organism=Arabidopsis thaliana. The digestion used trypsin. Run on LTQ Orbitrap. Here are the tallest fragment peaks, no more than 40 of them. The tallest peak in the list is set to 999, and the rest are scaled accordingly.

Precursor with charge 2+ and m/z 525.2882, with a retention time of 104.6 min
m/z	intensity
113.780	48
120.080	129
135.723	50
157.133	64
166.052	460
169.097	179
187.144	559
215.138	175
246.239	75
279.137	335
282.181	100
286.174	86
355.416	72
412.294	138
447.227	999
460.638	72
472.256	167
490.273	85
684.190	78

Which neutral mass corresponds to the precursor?
With 1.00728 as the proton mass, (m/z − 1.00728) × 2 = 1048.562 Da.

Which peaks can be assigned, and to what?
166.052 y1 +M[Oxidation] | 279.137 y2 +I | 447.227 y4 +PA | 215.138 b2 +TL | 286.174 b3 +A | 490.273 b5 +FG | 472.256 b5-H2O | 187.144 a2 | 169.097 internal PA | 282.181 internal IPA | 120.080 imm F

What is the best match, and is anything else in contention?
TLAFGIPAIM[Oxidation] (0.99)

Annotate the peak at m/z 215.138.
m/z 215.138, ion b2, the first 2 residues (TL), charge 1+.

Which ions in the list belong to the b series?
b2, b3 and b5.

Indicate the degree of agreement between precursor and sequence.
Calculated m/z 525.2886 implies an error of -0.8 ppm.